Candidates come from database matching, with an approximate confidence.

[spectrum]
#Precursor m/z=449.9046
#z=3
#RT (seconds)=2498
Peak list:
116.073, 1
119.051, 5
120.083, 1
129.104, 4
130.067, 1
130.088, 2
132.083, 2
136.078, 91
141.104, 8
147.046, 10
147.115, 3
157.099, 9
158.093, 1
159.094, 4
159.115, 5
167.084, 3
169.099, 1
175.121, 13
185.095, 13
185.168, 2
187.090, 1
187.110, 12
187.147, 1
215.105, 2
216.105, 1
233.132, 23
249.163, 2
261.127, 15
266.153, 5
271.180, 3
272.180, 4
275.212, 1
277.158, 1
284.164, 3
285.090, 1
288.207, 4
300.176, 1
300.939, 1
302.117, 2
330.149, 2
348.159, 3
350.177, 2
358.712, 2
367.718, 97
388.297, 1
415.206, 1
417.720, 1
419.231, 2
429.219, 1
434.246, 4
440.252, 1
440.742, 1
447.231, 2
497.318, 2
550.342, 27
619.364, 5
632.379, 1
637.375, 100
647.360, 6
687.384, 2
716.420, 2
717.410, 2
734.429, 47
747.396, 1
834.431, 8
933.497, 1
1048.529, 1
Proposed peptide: LWDVSDEDLKK (90%)
Modified residues: none
Elemental formula: C60H94N14O21
Cleavages seen: 8 of 10
Order taken from the database: L1-W2, E7-D8
Peaks accounted for: 147.115 [y1 +K], 275.212 [y2 +K], 388.297 [y3 +L], 632.379 [y5 +ED], 747.396 [y6 +D], 834.431 [y7 +S], 417.720 [y7 2+], 933.497 [y8 +V], 1048.529 [y9 +D], 300.176 [b2 +LW], 415.206 [b3 +D], 129.104 [y1-H2O], 130.088 [y1-NH3], 272.180 [a2], 159.094 [Imm-W]
Likely co-fragmented peptide: YPSVYLR (2+, m/z 449.25): 175.121 [y1], 261.127 [b2], 288.207 [y2], 348.159 [b3], 447.231 [b4], 550.342 [y4], 637.375 [y5], 734.429 [y6]

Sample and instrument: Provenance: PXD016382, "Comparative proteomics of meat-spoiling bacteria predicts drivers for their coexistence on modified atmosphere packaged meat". Conditions of this sample: material: bacterial cells; medium: meat simulation medium; time: exponential growth phase. Proteolysis: trypsin. The fragmentation method was HCD, and the measurements were made on Q Exactive HF-X.